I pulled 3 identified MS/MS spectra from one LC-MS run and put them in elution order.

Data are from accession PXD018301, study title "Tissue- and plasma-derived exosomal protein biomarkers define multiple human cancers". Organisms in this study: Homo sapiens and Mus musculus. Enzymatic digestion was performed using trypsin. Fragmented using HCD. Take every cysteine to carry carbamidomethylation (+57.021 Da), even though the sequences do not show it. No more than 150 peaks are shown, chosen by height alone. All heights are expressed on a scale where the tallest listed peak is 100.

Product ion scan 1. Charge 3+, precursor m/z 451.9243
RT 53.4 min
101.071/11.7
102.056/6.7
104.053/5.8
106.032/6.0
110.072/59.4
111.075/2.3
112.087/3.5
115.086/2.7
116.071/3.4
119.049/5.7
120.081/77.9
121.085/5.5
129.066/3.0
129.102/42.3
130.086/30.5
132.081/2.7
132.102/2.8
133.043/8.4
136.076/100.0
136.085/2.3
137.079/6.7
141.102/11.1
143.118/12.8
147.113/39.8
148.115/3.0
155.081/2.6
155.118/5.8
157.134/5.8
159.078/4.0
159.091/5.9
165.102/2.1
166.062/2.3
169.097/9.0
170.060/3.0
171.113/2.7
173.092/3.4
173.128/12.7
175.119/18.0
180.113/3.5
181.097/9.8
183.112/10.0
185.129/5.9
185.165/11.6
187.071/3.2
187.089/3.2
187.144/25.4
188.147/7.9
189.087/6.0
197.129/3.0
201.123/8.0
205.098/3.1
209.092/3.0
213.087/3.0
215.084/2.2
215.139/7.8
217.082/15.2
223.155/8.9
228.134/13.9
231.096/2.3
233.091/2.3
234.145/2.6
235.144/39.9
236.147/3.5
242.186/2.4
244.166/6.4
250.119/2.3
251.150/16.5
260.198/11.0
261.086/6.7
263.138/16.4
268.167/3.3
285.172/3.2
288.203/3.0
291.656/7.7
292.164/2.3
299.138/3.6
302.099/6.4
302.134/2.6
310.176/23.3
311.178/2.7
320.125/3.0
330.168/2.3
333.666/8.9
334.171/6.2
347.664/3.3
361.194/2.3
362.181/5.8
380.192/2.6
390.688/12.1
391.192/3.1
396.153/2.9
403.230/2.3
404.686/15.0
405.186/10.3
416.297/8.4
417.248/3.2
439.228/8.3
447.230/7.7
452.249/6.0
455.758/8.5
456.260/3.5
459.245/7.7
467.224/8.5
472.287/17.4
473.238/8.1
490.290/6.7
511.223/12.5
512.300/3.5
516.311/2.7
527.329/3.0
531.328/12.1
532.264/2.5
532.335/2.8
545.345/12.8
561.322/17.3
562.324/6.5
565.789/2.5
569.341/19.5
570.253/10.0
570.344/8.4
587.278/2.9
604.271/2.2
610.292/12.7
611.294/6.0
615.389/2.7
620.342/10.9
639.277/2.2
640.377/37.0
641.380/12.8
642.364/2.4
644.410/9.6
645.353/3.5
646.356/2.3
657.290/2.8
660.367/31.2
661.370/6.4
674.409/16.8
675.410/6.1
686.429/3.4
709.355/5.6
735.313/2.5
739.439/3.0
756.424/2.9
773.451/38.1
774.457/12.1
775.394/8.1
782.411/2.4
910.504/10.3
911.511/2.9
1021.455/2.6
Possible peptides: {"LSELHLEVREK at M+1": 0.99}
Modifications: none
Monoisotopic mass: 1351.7460 Da
Protein match: Protein kinase C and casein kinase II substrate protein 3 (Pacsin3, Q99JB8)
Fragment assignments:
* 102.06 = imm(E)
* 110.07 = imm(H)
* 111.08 = imm(H) 13C
* 112.09 = imm(R-17)
* 129.10 = y1-18
* 130.09 = y1-17
* 147.11 = y1
* 148.12 = y1 13C
* 173.13 = a2
* 183.11 = b2-18
* 201.12 = b2
* 330.17 = b3
* 362.18 = internal ELH-18
* 380.19 = internal ELH
* 455.76 = y7^2
* 456.26 = y7^2 13C
* 467.22 = internal SELH
* 512.30 = y8^2
* 531.33 = y4
* 532.34 = y4 13C
* 620.34 = y10^2
* 660.37 = y5
* 661.37 = y5 13C
* 756.42 = y6-17
* 773.45 = y6
* 774.46 = y6 13C
* 910.50 = y7
* 911.51 = y7 13C

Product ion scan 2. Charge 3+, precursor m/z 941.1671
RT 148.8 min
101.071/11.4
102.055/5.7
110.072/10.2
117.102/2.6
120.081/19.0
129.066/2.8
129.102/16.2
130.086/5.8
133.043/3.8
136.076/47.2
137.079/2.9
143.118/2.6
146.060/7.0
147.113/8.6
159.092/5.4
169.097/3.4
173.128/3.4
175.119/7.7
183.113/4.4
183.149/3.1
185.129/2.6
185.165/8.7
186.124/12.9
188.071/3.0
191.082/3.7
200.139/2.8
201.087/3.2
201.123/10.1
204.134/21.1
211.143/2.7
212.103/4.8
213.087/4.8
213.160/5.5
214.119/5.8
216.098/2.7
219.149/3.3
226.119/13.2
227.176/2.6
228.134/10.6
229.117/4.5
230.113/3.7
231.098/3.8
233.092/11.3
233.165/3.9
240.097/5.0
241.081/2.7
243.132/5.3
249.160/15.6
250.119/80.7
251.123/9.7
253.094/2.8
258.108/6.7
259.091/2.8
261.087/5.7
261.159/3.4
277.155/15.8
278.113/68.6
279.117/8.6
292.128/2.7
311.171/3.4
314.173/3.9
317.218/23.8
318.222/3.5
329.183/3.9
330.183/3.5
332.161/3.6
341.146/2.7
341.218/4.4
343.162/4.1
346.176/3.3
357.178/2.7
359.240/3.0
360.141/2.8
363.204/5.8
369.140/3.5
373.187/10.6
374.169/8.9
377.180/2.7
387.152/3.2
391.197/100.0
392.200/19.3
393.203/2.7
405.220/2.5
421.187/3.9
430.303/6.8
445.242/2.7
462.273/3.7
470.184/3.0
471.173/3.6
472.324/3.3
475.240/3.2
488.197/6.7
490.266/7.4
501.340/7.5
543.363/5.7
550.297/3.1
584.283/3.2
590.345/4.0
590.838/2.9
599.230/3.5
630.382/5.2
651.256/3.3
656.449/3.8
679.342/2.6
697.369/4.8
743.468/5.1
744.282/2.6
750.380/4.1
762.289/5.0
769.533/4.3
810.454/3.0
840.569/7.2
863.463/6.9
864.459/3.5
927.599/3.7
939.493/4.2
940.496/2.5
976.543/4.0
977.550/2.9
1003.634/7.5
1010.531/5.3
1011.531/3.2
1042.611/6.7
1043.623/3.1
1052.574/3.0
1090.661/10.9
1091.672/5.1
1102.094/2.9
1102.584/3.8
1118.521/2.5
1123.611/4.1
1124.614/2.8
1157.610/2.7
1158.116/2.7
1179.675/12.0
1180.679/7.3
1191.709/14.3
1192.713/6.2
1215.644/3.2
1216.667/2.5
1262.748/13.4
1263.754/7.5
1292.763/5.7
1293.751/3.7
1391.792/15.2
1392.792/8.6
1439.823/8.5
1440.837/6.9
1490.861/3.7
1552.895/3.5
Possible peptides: {"NYLVQTEEQYIFIHDALLEAILGK at M+1": 0.99}
Modifications: none
Monoisotopic mass: 2819.4745 Da
Fragment assignments:
* 101.07 = imm(Q)
* 102.06 = imm(E)
* 110.07 = imm(H)
* 120.08 = imm(F)
* 129.10 = y1-18
* 130.09 = y1-17
* 136.08 = imm(Y)
* 137.08 = imm(Y) 13C
* 147.11 = y1
* 185.13 = internal AL
* 185.17 = internal LV-28
* 186.12 = y2-18
* 200.14 = internal VQ-28
* 201.09 = internal EA
* 204.13 = y2
* 212.10 = internal QT-18
* 213.09 = internal TE-18
* 213.16 = internal LV
* 227.18 = internal LL
* 228.13 = internal VQ
* 230.11 = internal QT
* 231.10 = internal TE
* 233.17 = internal IF-28
* 240.10 = internal EQ-18
* 241.08 = internal EE-18
* 243.13 = internal LE
* 249.16 = internal YL-28
* 250.12 = a2
* 251.12 = a2 13C
* 253.09 = internal HD
* 258.11 = internal EQ
* 259.09 = internal EE
* 261.09 = b2-17
* 261.16 = internal IF
* 277.16 = internal YL
* 278.11 = b2
* 279.12 = b2 13C
* 292.13 = internal QY
* 311.17 = internal VQT-18
* 314.17 = internal LEA
* 317.22 = y3
* 318.22 = y3 13C
* 329.18 = internal VQT
* 341.22 = internal LVQ
* 360.14 = internal TEE
* 363.20 = a3
* 369.14 = internal EEQ-18
* 373.19 = b3-18
* 374.17 = b3-17
* 387.15 = internal EEQ
* 391.20 = b3
* 392.20 = b3 13C
* 393.20 = b3 13C2
* 430.30 = y4
* 462.27 = a4
* 488.20 = internal QTEE
* 490.27 = b4
* 501.34 = y5
* 590.35 = y11^2
* 630.38 = y6
* 743.47 = y7
* 1042.61 = y10
* 1043.62 = y10 13C
* 1102.09 = y19^2
* 1157.61 = y20-17^2
* 1158.12 = y20-17^2 13C
* 1179.68 = y11
* 1180.68 = y11 13C
* 1215.64 = y21^2
* 1292.76 = y12
* 1439.82 = y13
* 1440.84 = y13 13C
* 1552.90 = y14

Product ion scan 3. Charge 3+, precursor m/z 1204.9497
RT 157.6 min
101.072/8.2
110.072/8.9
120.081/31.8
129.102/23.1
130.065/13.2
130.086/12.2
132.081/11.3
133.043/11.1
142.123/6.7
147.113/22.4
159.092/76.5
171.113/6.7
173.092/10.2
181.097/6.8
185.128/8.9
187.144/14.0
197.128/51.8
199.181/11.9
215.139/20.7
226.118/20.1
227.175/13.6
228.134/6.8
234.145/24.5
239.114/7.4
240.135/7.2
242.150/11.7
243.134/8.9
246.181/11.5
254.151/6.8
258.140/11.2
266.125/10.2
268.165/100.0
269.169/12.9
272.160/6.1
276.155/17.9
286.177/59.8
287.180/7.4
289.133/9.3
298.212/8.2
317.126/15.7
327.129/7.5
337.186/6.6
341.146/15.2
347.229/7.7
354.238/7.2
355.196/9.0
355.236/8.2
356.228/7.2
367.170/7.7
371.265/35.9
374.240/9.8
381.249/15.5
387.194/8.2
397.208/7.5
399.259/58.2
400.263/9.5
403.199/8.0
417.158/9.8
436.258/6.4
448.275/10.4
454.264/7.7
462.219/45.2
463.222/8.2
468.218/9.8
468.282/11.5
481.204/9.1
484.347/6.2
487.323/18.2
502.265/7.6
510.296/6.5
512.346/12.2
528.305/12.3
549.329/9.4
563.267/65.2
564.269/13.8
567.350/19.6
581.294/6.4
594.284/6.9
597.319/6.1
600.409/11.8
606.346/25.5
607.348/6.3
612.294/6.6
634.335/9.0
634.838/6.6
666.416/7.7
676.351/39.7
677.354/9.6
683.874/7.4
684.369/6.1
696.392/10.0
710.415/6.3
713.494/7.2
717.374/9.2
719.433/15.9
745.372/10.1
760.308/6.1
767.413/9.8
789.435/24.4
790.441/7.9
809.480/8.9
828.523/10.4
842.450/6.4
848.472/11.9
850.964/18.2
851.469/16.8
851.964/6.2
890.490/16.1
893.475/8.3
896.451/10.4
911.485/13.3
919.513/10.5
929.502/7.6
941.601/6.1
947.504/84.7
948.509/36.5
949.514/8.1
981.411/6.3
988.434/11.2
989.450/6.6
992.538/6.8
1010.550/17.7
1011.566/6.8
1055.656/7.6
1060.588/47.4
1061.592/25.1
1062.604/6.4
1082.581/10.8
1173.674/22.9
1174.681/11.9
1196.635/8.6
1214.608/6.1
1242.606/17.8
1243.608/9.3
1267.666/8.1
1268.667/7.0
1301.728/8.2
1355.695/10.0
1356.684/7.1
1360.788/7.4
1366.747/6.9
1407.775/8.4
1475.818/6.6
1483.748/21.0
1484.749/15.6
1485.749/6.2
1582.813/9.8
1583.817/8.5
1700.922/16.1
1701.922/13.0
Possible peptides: {"EAGSPGLSLVVWAVCGVFSIVGALCYAELGTTISK at M+1": 0.99}
Modifications: only the fixed ones
Monoisotopic mass: 3610.8415 Da
Protein match: Large neutral amino acids transporter small subunit 1 (Slc7a5, Q9Z127)
Fragment assignments:
* 120.08 = imm(F)
* 129.10 = y1-18
* 130.09 = y1-17
* 133.04 = imm(C(cam))
* 147.11 = y1
* 159.09 = imm(W)
* 173.09 = a2
* 228.13 = internal VGA
* 234.15 = y2
* 242.15 = internal GAL
* 254.15 = internal LGT-18
* 268.17 = internal PGL
* 269.17 = internal PGL 13C
* 272.16 = internal LGT
* 317.13 = internal VCG
* 327.13 = b4-18
* 347.23 = y3
* 355.20 = internal SPGL
* 399.26 = internal SLVV
* 400.26 = internal SLVV 13C
* 448.28 = y4
* 468.28 = internal PGLSL
* 481.20 = b6-18
* 549.33 = y5
* 567.35 = internal PGLSLV
* 594.28 = b7-18
* 606.35 = y6
* 607.35 = y6 13C
* 612.29 = b7
* 719.43 = y7
* 848.47 = y8
* 893.48 = b10-18
* 911.49 = b10
* 919.51 = y9
* 992.54 = b11-18
* 1010.55 = b11
* 1082.58 = y10
* 1196.64 = b12
* 1242.61 = y11
* 1243.61 = y11 13C
* 1267.67 = b13
* 1268.67 = b13 13C
* 1355.70 = y12
* 1366.75 = b14
* 1483.75 = y14
* 1484.75 = y14 13C
* 1485.75 = y14 13C2
* 1582.81 = y15
* 1583.82 = y15 13C